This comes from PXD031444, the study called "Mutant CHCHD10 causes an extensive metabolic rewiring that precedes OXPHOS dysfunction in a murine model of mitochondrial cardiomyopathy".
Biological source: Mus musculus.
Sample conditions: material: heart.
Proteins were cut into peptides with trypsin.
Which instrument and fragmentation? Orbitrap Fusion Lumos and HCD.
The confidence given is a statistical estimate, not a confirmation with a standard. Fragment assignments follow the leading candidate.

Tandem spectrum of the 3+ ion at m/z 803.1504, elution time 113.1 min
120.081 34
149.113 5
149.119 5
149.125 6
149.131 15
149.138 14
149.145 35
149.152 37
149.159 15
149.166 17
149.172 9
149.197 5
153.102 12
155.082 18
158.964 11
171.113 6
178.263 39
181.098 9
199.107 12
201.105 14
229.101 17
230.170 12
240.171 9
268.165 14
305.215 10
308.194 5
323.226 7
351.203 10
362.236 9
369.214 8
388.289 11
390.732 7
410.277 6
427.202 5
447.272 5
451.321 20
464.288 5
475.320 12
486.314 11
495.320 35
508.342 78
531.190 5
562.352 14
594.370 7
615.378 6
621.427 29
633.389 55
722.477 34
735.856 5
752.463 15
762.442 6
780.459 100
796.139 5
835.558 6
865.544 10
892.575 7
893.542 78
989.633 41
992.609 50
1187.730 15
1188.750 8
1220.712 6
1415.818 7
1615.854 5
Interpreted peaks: imm F (120.081), PG internal (155.082), GL internal (171.113), PT-H2O internal (181.098), PT internal (199.107), PM-CO internal (201.105), PM internal (229.101), PGL internal (268.165), whole tag (305.215), b(1) (362.236), TPGL internal (369.214), PMPT internal (427.202), y(1) (451.321), b(2) (475.320), y(7)-H2O²⁺ (486.314), y(7)²⁺ (495.320), y(2) (508.342), b(3) (562.352), y(9)²⁺ (594.370), b(4)-H2O (615.378), y(3) (621.427), b(4) (633.389), y(4) (722.477), a(5) (752.463), b(5)-H2O (762.442), b(5) (780.459), y(5) (835.558), a(6) (865.544), y(6) (892.575), b(6) (893.542), y(7) (989.633), b(7) (992.609), y(9) (1187.730), b(9) (1220.712), y(11) (1415.818)
ID: (tmtpro)-GISAFLVPMPTPGLTLGK(tmtpro)
ID confidence: 99%
PTMs: a TMTpro tag on the N-terminus and a TMTpro tag on K18; Error: +3.7 ppm; Share of listed intensity explained: 71%; Backbone bonds with an ion: 15 of 17; Species: Mus musculus; Order taken from the database: P8-M9, P10-T11